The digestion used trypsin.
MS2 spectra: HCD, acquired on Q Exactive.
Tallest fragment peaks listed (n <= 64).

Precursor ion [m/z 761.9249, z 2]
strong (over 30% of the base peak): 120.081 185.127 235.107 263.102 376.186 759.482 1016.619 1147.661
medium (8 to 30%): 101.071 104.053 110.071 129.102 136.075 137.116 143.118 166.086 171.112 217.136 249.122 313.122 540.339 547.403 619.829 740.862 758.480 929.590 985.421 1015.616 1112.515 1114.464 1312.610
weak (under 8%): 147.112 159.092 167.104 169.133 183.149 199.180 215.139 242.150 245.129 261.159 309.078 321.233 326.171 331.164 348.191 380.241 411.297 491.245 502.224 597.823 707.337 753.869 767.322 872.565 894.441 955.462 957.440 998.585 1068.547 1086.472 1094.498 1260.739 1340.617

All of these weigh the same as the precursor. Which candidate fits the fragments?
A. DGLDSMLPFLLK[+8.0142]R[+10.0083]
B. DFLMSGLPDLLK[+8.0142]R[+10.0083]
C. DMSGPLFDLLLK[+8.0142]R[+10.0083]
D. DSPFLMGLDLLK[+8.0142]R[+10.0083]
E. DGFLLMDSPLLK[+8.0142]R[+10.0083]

Answer: B
Matched fragment ions of the b and y series: 3 for A, 12 for B, 3 for C, 3 for D and 3 for E.

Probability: 0.99
Explained peaks:
263.102: b2
235.107: a2
759.482: y6
1016.619: y9
185.127: y1
120.081: imm. F
1147.661: y10
376.186: b3
929.590: y8
547.403: y4
143.118: GL-CO internal
171.112: GL internal
104.053: imm. M
217.136: LM-CO internal
348.191: a3
872.565: y7
261.159: FL internal
245.129: LM internal
321.233: y2
380.241: y6^2
1260.739: y11
326.171: LPD internal